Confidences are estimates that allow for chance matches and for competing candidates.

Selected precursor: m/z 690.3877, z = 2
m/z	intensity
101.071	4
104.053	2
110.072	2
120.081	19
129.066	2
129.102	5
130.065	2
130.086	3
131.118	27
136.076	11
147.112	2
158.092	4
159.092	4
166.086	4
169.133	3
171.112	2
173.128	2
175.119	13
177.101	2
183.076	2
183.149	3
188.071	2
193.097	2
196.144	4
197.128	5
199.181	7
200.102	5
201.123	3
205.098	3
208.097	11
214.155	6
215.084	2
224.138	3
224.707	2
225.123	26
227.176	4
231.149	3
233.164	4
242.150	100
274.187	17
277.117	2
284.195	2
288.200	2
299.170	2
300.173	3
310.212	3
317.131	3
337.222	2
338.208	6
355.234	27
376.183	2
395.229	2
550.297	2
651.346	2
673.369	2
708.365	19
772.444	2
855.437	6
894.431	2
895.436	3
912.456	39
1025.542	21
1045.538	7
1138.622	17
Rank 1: IQLLGFGTFEVR
Conf.: favoured
Not ruled out: IQLIGFGTFEVR [outside chance]
Mass alone cannot separate the I and L versions.
Fragment annotation (first sequence):
ion	m/z
b(2)+	242.150
y(8)+	912.456
b(3)+	355.234
b(2)-NH3+	225.123
y(9)+	1025.542
immonium F	120.081
y(6)+	708.365
y(2)+	274.187
y(10)+	1138.622
y(1)+	175.119
internal-LL-CO	199.181
a(2)+	214.155
b(3)-NH3+	338.208
y(7)+	855.437
immonium Q	101.071
internal-LL	227.176
y(1)-NH3+	158.092
b(2)-H2O+	224.138
y(8)-NH3+	895.436
internal-GF	205.098
internal-GF-CO	177.101
internal-FE	277.117
y(4)+	550.297
b(3)-H2O+	337.222
internal-LLG	284.195
internal-FEV	376.183
y(5)+	651.346
internal-LG	171.112

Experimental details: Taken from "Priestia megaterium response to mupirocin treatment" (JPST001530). This one is from Priestia megaterium NBRC 15308 = ATCC 14581. Sample conditions: strain: NBRC 15308 (ATCC 14581). Peptides were produced with trypsin as the protease. Recorded on Q Exactive.